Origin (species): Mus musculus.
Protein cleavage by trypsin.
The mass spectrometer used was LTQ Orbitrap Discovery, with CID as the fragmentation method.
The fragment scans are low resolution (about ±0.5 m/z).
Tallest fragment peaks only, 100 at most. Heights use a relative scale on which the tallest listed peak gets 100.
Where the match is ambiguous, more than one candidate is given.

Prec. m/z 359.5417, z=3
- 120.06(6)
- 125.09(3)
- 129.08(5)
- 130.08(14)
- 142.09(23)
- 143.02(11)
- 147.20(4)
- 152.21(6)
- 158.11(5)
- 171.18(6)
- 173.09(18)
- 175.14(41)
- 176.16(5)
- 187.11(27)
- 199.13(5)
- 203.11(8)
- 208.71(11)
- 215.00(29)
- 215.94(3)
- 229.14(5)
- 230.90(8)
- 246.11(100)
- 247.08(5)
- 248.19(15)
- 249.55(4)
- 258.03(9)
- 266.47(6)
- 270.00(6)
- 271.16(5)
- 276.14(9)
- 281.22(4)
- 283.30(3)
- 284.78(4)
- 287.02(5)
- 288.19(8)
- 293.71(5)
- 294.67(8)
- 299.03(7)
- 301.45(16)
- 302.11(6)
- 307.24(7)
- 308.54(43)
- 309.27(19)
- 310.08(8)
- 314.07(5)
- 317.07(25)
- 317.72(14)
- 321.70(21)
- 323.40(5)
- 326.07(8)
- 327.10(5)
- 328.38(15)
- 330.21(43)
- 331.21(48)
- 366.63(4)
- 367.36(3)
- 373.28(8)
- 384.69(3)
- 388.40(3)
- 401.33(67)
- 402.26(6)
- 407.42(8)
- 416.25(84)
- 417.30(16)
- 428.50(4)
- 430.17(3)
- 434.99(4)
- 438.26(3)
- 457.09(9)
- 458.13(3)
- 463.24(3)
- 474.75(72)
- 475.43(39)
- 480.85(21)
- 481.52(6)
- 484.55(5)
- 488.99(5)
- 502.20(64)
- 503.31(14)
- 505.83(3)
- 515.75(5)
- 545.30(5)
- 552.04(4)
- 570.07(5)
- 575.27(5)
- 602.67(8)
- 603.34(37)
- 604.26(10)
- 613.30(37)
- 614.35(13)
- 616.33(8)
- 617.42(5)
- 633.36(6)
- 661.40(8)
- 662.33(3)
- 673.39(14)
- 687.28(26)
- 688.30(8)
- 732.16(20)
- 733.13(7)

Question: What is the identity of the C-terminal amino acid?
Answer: Arginine (R)

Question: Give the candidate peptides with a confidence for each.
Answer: [+57.0215]-AFKAWAVAR (85%)

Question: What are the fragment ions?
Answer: 120.06 immonium F; 129.08 b1; 173.09 y3++; 175.14 y1; 208.71 y4++; 246.11 y2; 248.19 a2; 276.14 b2; 331.21 b5++; 401.33 y7++; 416.25 y4 or b7++; 474.75 y8++; 661.40 b5; 662.33 b5 13C; 673.39 y6

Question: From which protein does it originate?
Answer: Albumin (Alb, P07724), residues 234 to 242; number of other genes with the same peptide: 1.

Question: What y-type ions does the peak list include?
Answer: y1, y2, y3, y4, y6, y7 and y8.

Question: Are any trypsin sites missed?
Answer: 1 found, after K3.